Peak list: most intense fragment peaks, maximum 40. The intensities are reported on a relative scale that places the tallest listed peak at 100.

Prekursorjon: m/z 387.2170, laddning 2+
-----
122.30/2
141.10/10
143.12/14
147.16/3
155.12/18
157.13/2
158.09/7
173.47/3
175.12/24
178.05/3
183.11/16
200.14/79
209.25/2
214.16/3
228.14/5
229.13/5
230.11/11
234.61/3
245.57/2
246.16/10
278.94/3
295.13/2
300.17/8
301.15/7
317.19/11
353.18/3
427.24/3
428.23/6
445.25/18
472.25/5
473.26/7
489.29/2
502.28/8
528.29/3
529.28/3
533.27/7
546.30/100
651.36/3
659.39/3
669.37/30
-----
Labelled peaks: 546.30 [y5] | 200.14 [a2] | 175.12 [y1] | 445.25 [y4] | 317.19 [y3] | 230.11 [int. TQ] | 246.16 [y2] | 300.17 [y3-NH3] | 301.15 [int. TQA] | 158.09 [y1-NH3] | 428.23 [y4-NH3] | 229.13 [y2-NH3] | 228.14 [b2] | 529.28 [y5-NH3] | 528.29 [y5-H2O] | 659.39 [y6] | 427.24 [y4-H2O]
Top candidate: NITQAAR (confident)
PTMs: none
Theoretical neutral mass: 772.4192 Da
Mass error: +0.4 ppm
Intensity explained: 67%
Cleavages seen: 6 of 6
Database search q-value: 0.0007
Taxon: Kuenenia stuttgartiensis

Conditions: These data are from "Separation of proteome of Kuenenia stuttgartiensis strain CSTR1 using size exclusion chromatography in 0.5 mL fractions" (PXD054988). The sample comes from Candidatus Kuenenia stuttgartensis. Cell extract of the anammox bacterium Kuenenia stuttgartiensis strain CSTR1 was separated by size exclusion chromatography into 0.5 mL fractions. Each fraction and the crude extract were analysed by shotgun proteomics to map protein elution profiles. Sample conditions: run type: fraction series; strain: CSTR1; material: cell extract; extract: size exclusion fraction F4 (0.5 mL); fraction: F4. Enzyme used for proteolysis: trypsin. MS2 spectra: HCD, acquired on Orbitrap Fusion.